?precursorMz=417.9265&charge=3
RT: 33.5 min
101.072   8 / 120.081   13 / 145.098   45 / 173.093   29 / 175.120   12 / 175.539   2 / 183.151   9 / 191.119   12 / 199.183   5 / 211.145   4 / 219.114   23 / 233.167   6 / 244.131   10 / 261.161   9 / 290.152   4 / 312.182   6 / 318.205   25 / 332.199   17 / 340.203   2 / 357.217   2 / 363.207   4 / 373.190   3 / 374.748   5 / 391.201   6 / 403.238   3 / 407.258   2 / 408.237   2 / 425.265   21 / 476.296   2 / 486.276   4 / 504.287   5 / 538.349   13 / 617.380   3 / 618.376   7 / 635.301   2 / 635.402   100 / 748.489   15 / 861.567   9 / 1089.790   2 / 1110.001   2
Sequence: TAAFLLPILHR (confident, 99%)
Mods: none | Chemical formula: C60H98N16O13 | Calculated monoisotopic mass: 1250.7499 Da | Precursor error: +6.2 ppm | Share of listed intensity explained: 93% | Cleavages seen: 9 of 10 | Protein: DEAD-box ATP-dependent RNA helicase RhpA (C3Y92_01245, A0A4P6HG71) | Location: 52-62 | Observed mass: 1250.758 Da | Residues whose order the peaks leave open: T1-A2
What each peak is: y1 = 175.120 | y2 = 312.182 | y3 = 425.265 | y4 = 538.349 | y5 = 635.402 | y5^2+ = 318.205 | y6 = 748.489 | y6^2+ = 374.748 | y7 = 861.567 | b2 = 173.093 | b3 = 244.131 | b4 = 391.201 | b5 = 504.287 | y3-17 = 408.237 | y5-17 = 618.376 | b4-18 = 373.190 | b5-18 = 486.276 | a2 = 145.098 | a4 = 363.207 | int LP-28 = 183.151 | int AF-28 = 191.119 | int LP = 211.145 | int AF = 219.114 | int FL-28 = 233.167 | int FL = 261.161 | int AAF = 290.152 | int AFL = 332.199 | int AAFL = 403.238 | F immonium = 120.081

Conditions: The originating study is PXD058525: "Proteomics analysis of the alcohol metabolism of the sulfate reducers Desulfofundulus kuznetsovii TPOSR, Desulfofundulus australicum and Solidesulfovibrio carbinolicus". Label-free proteomics of sulfate-reducing bacteria grown on different alcohols as electron donors, with lactate as a non-alcohol control, to identify the alcohol dehydrogenases and aldehyde oxidoreductases used. Desulfofundulus kuznetsovii TPOSR was grown on methanol, ethanol, propanediols, butanol, pentanol and heptanol, with and without cobalt and vitamin B12. Desulfofundulus australicum and Solidesulfovibrio carbinolicus were grown on methanol, ethanol and lactate, in biological triplicates. Conditions of this sample: material: cells; genotype: wild type; treatment: electron donor: ethanol; dose: 20 mM; medium: sulfate basal medium with cobalt and vitamin B12; time: mid-exponential phase. The digesting enzyme was trypsin. Fragment spectra were generated by HCD and measured on Orbitrap Exploris 480.